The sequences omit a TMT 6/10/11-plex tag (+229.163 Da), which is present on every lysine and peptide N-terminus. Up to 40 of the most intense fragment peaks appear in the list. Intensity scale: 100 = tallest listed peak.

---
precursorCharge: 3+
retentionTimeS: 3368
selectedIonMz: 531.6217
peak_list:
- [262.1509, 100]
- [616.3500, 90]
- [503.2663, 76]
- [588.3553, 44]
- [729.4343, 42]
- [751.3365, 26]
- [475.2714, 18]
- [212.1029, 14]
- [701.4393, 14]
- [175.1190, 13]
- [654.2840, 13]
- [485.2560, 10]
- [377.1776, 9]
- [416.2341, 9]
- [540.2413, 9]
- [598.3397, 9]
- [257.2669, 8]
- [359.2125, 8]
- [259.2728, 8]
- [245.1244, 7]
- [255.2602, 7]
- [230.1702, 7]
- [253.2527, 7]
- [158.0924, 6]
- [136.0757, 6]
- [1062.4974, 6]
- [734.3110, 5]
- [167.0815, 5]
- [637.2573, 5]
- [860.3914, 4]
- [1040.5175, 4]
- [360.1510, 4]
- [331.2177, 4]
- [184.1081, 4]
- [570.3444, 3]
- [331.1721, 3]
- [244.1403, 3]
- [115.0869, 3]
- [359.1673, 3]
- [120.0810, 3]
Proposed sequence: EGSLLLPNYN[+0.9840]SR
How sure: secure
Modified residues: deamidation on N10 | Molecular formula: C67[13C]4H114N17[15N]O23 | Mass error: +1.5 ppm | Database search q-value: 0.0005 | Observed mass: 1591.843 Da
Peak assignments: 136.0757 is imm. Y | 158.0924 is y1-NH3 | 175.1190 is y1 | 184.1081 is internal PN-CO | 212.1029 is internal PN | 230.1702 is tag ion | 244.1403 is y2-H2O | 245.1244 is y2-NH3 | 262.1509 is y2 | 331.2177 is a1 | 359.1673 is y3-H2O | 359.2125 is b1 | 360.1510 is y3-NH3 | 377.1776 is y3 | 416.2341 is b2 | 475.2714 is a3 | 485.2560 is b3-H2O | 503.2663 is b3 | 540.2413 is y4 | 588.3553 is a4 | 598.3397 is b4-H2O | 616.3500 is b4 | 637.2573 is y5-NH3 | 654.2840 is y5 | 701.4393 is a5 | 729.4343 is b5 | 734.3110 is y6-NH3 | 751.3365 is y6

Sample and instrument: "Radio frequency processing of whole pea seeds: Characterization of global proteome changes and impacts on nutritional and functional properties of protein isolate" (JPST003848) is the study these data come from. The origin of the sample is Lathyrus oleraceus subsp. oleraceus. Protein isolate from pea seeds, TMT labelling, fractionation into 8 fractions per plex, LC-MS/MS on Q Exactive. Recorded for this sample: material: seed protein isolate. Cleaved with trypsin. MS used: Q Exactive.